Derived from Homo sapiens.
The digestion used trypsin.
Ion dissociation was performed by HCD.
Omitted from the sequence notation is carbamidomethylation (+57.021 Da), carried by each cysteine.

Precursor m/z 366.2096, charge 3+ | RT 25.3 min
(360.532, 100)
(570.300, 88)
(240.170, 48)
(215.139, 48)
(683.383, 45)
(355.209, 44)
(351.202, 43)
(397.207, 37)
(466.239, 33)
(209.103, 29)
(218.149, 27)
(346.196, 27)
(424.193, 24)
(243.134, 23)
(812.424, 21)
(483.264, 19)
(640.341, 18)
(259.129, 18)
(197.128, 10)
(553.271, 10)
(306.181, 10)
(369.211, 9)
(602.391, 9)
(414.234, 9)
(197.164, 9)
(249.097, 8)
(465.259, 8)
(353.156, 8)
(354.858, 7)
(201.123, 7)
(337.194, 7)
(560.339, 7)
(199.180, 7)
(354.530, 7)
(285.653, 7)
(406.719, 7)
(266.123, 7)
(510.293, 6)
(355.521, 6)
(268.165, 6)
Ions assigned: 360.53 -> precursor-17^3 | 570.30 -> y5 | 215.14 -> int. IE-28 | 683.38 -> y6 | 355.21 -> y3 | 397.21 -> b3-17 | 466.24 -> y4-17 | 209.10 -> int. HA | 218.15 -> y2 | 424.19 -> int. SQHA | 243.13 -> int. IE | 812.42 -> y7 | 483.26 -> y4 | 553.27 -> y5-17 | 414.23 -> b3 | 465.26 -> y4-18 | 353.16 -> int. SQH | 201.12 -> y2-17 | 285.65 -> y5^2 | 406.72 -> y7^2 | 266.12 -> int. QH | 510.29 -> b4-17 | 268.17 -> b2-17
Plausible peptides: {"(+43.01)-KIEISQHAK": "confident, 99%"}
Mods: carbamylation on the N-terminus
Formula: C47H81N15O15
Precursor error: +3.0 ppm
Matched intensity: 71%
Source protein: Large ribosomal subunit protein eL43 (RPL37A, P61513)
Residues: 28-36
Protein's organism: Homo sapiens
Residues whose order the peaks leave open: K1-I2, A8-K9